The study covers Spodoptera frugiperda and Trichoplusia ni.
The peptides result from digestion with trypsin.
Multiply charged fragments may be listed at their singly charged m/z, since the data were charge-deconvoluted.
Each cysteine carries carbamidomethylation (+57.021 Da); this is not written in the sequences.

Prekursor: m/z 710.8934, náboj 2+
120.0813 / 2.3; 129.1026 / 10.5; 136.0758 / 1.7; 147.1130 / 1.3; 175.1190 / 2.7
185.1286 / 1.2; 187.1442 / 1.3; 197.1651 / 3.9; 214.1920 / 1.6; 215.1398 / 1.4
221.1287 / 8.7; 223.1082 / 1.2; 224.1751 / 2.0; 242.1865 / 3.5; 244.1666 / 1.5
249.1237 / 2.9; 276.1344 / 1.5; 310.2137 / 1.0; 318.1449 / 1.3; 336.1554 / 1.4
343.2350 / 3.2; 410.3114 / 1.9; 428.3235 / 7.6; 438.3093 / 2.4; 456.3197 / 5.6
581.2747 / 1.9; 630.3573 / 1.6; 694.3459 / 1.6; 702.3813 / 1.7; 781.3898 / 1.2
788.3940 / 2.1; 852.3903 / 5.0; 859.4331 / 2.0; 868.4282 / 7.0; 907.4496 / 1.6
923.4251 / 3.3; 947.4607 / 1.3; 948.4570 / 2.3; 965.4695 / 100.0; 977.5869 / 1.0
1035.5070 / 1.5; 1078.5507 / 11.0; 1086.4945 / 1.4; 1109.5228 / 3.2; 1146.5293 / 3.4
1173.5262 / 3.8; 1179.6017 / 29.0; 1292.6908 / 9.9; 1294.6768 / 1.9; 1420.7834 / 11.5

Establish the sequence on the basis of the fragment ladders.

The precursor is at m/z 710.8934, its charge is 2+, and its neutral mass is 1419.772 Da.

y series | from C-terminus | start H2O + H+ (19.018):
y1 175.1190: +156.1012 = R
y? 581.2747: +406.1557 = a stretch that the mass alone does not identify
y? 694.3459: +113.0712 = L/I
y? 781.3898: +87.0439 = S
y? 868.4282: +87.0384 = S
y? 965.4695: +97.0413 = P
y? 1078.5507: +113.0812 = L/I
y? 1179.6017: +101.0510 = T
y? 1292.6908: +113.0891 = L/I
Step from the final y ion to the whole peptide (MH+): 128.09 = K

Series: b; read from: N-terminus; start: a proton (1.007):
b2 242.1865: +241.1792 = a gap, perhaps K + L/I
b3 343.2350: +101.0485 = T
b4 456.3197: +113.0847 = L/I

These steps get as far as KLTLPSSL[406.1557]R, leaving the gaps open. Each L may be isoleucine.

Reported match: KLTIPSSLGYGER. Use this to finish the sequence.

406.1557 Da is GYGE, whose residues add up to 406.149.
The peptide's calculated mass is 1419.772 Da.

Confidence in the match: 99%
Fragment assignments: 136.08 immonium Y | 175.12 y1 | 187.14 int(LT-CO) | 214.19 a2 | 215.14 int(LT) | 224.18 b2-H2O | 242.19 b2 | 343.24 b3 | 428.32 a4 | 438.31 b4-H2O | 456.32 b4 | 581.27 y5 | 694.35 y6 | 702.38 precursor-NH3(2+) | 781.39 y7 | 868.43 y8 | 947.46 y9-H2O | 948.46 y9-NH3 | 965.47 y9 | 1078.55 y10 | 1179.60 y11 | 1292.69 y12 | 1420.78 precursor